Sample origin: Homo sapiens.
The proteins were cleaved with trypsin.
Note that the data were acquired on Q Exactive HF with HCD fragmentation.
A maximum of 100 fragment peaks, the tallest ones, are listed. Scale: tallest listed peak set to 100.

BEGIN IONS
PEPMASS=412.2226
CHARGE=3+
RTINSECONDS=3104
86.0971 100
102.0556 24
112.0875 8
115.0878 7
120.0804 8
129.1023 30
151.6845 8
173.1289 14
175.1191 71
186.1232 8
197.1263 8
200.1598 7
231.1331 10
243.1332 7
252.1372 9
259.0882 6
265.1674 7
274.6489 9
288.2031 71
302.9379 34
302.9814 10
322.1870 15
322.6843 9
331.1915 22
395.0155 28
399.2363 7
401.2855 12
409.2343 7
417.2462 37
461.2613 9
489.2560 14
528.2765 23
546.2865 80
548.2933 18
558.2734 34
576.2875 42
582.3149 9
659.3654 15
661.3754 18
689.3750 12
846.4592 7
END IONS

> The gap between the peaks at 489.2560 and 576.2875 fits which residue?
The peaks are 87.0315 apart, matching serine (S) with residue mass 87.0320.

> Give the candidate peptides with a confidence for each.
* AGRGFSLEELR, firm, 99%

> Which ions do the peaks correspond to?
175.1191 (y1); 288.2031 (y2); 417.2462 (y3); 546.2865 (y4); 659.3654 (y5); 582.3149 (y10++); 489.2560 (b5); 576.2875 (b6); 689.3750 (b7); 399.2363 (y3-H2O); 528.2765 (y4-H2O); 558.2734 (b6-H2O); 461.2613 (a5); 548.2933 (a6); 661.3754 (a7); 243.1332 (LE internal); 86.0971 (L/I immonium); 102.0556 (E immonium); 112.0875 (R-NH3 immonium); 120.0804 (F immonium)

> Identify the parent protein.
Large ribosomal subunit protein eL13 (RPL13, P26373), residues 72 to 82.

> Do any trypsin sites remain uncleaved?
Total missed: 1 (after R3).

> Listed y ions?
y1, y2, y3, y4, y5 and y10.

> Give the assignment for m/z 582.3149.
The peak at m/z 582.3149 comes from y10++, that is, the last 10 residues (GRGFSLEELR), charge 2+.